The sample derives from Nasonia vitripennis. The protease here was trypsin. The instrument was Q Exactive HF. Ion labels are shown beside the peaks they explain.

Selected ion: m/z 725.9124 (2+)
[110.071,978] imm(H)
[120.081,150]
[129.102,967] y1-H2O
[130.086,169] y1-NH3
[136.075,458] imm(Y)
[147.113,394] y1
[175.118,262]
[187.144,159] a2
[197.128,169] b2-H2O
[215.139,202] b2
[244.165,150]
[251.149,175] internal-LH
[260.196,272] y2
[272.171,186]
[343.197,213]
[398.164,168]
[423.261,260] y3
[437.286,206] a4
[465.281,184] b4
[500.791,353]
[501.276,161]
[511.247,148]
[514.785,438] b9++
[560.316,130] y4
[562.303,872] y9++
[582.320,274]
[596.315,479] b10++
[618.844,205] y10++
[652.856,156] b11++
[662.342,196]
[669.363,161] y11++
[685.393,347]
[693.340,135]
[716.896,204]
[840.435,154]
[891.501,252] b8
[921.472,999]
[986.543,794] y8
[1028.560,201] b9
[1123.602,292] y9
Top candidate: LTLHGLQQHYLK
Assignment confidence: 50%
Runners-up: LTLHGLQQHYIK, 50%
The I/L forms fit the peaks equally well.